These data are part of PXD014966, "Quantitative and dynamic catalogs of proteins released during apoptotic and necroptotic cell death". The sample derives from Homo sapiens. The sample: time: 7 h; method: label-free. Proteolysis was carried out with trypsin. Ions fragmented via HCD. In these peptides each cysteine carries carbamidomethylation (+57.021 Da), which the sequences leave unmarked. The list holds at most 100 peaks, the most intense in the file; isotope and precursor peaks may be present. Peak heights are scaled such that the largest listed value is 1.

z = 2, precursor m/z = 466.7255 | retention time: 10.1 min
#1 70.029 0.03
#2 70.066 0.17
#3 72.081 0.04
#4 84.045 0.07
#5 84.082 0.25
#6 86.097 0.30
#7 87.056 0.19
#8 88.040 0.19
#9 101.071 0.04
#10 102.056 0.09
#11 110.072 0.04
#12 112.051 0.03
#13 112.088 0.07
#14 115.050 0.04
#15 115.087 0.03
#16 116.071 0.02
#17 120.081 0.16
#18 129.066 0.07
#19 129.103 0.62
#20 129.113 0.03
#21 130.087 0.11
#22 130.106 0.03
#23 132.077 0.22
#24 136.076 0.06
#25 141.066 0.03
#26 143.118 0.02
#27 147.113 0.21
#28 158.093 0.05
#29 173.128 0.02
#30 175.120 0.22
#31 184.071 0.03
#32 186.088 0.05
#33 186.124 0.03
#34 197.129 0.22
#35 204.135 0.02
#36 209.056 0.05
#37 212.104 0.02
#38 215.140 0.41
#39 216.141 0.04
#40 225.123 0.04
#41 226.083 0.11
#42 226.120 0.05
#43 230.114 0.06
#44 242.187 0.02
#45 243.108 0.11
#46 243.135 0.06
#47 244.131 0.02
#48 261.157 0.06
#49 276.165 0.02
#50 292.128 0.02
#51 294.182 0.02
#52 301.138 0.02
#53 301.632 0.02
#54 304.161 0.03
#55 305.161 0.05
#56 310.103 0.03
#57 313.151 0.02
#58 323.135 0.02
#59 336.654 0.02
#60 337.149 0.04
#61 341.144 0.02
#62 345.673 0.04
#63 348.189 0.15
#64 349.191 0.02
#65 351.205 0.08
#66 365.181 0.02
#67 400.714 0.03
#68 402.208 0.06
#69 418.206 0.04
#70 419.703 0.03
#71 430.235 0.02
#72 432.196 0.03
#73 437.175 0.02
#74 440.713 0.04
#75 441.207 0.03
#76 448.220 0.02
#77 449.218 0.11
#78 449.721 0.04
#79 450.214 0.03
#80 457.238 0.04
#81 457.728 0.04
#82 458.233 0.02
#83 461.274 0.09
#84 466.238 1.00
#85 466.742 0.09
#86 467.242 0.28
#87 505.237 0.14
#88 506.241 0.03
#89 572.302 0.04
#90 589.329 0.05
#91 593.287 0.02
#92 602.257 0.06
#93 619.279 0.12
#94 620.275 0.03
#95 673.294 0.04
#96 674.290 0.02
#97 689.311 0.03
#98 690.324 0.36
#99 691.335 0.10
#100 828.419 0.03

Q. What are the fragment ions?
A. 84.045: Imm-E-H2O; 86.097: Imm-L/I; 87.056: Imm-N; 102.056: a1; 112.088: Imm-R-NH3; 129.113: Imm-R; 158.093: y1-NH3; 175.120: y1; 215.140: a2; 216.141: a2 M+1; 225.123: b2-H2O; 243.135: b2; 301.138: y5-H2O^2; 301.632: y5-NH3^2; 304.161: y2; 336.654: y6-H2O^2; 337.149: y6-NH3^2; 402.208: y7^2; 418.206: y3; 457.728: p-H2O^2; 458.233: p-H2O^2 M+1; 505.237: y4; 506.241: y4 M+1; 602.257: y5-NH3; 619.279: y5; 673.294: y6-NH3; 690.324: y6

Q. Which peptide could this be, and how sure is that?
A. EIANSNER (prob. 0.99)

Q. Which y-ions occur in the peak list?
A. y1, y2, y3, y4, y5, y6 and y7.

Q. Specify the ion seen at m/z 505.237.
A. mz=505.237; ion=y4; description=the last 4 residues (SNER), charge 1+

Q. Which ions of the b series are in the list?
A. b2.

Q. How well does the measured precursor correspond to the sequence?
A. Using the theoretical m/z of 466.7252, one obtains an error of +0.6 ppm.